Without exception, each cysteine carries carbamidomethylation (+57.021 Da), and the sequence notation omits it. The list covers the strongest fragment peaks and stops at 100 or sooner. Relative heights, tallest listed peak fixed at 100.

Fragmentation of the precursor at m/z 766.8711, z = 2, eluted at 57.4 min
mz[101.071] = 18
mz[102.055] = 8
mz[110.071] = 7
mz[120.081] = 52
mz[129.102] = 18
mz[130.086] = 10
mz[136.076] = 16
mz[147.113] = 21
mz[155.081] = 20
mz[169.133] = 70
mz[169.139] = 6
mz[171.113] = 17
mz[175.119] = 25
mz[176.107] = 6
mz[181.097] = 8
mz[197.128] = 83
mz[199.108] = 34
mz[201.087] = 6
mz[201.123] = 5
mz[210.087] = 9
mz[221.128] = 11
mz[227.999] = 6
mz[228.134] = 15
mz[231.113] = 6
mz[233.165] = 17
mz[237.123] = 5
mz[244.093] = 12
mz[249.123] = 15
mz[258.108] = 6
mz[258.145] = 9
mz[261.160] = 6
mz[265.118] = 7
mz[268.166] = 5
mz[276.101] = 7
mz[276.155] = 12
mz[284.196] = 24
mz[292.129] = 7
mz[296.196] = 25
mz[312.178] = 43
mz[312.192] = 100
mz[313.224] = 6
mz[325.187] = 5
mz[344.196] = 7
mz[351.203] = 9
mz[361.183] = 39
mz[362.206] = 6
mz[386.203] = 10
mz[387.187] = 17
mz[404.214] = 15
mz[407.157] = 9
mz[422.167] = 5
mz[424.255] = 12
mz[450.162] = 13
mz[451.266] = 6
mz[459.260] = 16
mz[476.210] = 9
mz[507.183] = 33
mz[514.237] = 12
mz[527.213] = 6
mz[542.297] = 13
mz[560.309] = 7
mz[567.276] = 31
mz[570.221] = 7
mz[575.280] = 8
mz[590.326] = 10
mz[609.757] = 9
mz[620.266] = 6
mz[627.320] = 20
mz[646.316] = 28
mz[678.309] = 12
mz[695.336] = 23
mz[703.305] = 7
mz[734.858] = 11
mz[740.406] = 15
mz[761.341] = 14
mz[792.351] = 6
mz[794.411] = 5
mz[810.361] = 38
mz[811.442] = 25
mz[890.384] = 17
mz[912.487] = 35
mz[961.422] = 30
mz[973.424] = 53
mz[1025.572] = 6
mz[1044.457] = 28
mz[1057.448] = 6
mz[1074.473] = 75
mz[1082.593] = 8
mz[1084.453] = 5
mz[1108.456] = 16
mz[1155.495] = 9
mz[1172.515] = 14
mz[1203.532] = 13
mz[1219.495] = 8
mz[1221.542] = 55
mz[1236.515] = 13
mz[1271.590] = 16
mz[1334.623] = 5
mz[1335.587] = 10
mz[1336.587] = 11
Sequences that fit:
1. (+27.99)-AVLFTYDQYQEK (0.90)
Matched intensity: 50% | Precursor neutral mass: 1531.728 Da | Residues the ladder does not order: A1-V2
Identified fragments: y1 at 147.11 | y2 at 276.16 | y3 at 404.21 | y4 at 567.28 | y5 at 695.34 | y6 at 810.36 | y7 at 973.42 | y8 at 1074.47 | y9 at 1221.54 | y10 at 1334.62 | b2 at 199.11 | b3 at 312.19 | b4 at 459.26 | b5 at 560.31 | y1-H2O at 129.10 | y1-NH3 at 130.09 | y2-H2O at 258.15 | y3-H2O at 386.20 | y3-NH3 at 387.19 | y5-NH3 at 678.31 | y6-H2O at 792.35 | y8-NH3 at 1057.45 | y9-H2O at 1203.53 | b2-H2O at 181.10 | b5-H2O at 542.30 | a2 at 171.11 | a3 at 284.20 | internal-FT-CO at 221.13 | internal-FT-H2O at 231.11 | internal-LF-CO at 233.17 | internal-TY-CO at 237.12 | internal-DQ at 244.09 | internal-FT at 249.12 | internal-QE at 258.11 | internal-LF at 261.16 | internal-TY at 265.12 | internal-QY at 292.13 | internal-LFT-H2O at 344.20 | internal-LFT at 362.21 | internal-YDQ at 407.16 | internal-FTYD at 527.21 | internal-YDQY at 570.22 | Imm-Q at 101.07 | Imm-E at 102.06 | Imm-F at 120.08 | Imm-Y at 136.08

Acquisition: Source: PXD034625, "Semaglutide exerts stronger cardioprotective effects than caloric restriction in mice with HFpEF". Sample origin: Mus musculus. Protease used: trypsin. These are HCD spectra.